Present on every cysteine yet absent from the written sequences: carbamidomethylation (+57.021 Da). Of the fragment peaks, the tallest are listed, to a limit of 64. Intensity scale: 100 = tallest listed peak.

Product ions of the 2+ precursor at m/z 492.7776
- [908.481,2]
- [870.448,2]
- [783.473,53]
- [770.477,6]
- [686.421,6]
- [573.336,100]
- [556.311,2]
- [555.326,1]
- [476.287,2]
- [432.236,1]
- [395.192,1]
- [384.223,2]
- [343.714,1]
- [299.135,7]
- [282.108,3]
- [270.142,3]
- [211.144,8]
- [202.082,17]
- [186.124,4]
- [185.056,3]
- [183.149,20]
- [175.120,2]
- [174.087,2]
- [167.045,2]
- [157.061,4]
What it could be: {"SNPLPSLTR": 0.99}
Molecular formula: C42H73N13O14 | Error: +0.7 ppm | Cleavages seen: 5 of 8 | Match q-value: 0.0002 | Source protein: Laccase-5 (LOC113491714, A0A7E5V8N8) | Protein positions: 112-120 | Taxon: Trichoplusia ni | Order taken from the database: S1-N2, S6-T8
Matched peaks: 175.120 -> y_1; 476.287 -> y_4; 573.336 -> y_5; 686.421 -> y_6; 343.714 -> y_6++; 783.473 -> y_7; 202.082 -> b_2; 299.135 -> b_3; 555.326 -> y_5-H2O; 556.311 -> y_5-NH3; 185.056 -> b_2-NH3; 282.108 -> b_3-NH3; 395.192 -> b_4-NH3; 174.087 -> a_2; 183.149 -> internal PL-CO; 211.144 -> internal PL

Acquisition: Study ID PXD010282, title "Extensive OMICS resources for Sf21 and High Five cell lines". Species in the dataset: Spodoptera frugiperda and Trichoplusia ni. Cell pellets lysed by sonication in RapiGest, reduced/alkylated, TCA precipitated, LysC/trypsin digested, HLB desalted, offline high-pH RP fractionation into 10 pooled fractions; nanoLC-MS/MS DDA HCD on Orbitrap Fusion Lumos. Sample details: strain: High Five; material: cells; extract: tryptic peptides, high pH reversed-phase prefractionated; method: MaxQuant Andromeda peak list, HCD FTMS. Digested with trypsin. Fragments with a clear isotope pattern were recalculated as singly charged ions.